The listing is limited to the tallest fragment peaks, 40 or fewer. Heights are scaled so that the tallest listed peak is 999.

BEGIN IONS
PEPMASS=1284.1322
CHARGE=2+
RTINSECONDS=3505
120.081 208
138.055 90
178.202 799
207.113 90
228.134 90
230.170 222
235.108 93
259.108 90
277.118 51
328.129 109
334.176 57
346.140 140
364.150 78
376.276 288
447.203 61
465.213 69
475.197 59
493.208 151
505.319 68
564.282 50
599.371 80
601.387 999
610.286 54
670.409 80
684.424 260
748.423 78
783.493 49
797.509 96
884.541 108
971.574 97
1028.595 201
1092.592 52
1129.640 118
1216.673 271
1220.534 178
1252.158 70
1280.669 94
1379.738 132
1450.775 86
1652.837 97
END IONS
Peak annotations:
m/z 376.28: y1
m/z 601.39: y3
m/z 748.42: y4
m/z 1092.59: y8
m/z 1280.67: y10
m/z 277.12: b2
m/z 364.15: b3
m/z 610.29: b5
m/z 684.42: y4-CH4SO
m/z 797.51: y5-CH4SO
m/z 884.54: y6-CH4SO
m/z 971.57: y7-CH4SO
m/z 1028.60: y8-CH4SO
m/z 1129.64: y9-CH4SO
m/z 1216.67: y10-CH4SO
m/z 1379.74: y11-CH4SO
m/z 1450.78: y12-CH4SO
m/z 1652.84: y14-CH4SO
m/z 259.11: b2-H2O
m/z 346.14: b3-H2O
m/z 493.21: b4-H2O
m/z 334.18: internal-SFV
m/z 120.08: imm(F)
m/z 230.17: cleaved tag
Top candidate: EFSFVQLSDAYSTGSSLM(+15.99)PQK(+229.16) (good, 90%)
Chemical formula: C111[13C]4H176N25[15N]O38S
Intensity explained: 66%
Bonds covered: 8 of 20
Species: Mus musculus

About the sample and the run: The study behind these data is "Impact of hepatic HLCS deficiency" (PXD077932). The biological source of the sample is Mus musculus. Sample details: run type: fraction series; material: liver; genotype: Hlcs floxed; time: 24 h fasted; tmt mix: eGFP-injected control and iCre-injected Hlcs liver knockout; fraction: 2. Cleavage enzyme: trypsin. The spectra come from Orbitrap Fusion Lumos, and fragmentation was by HCD.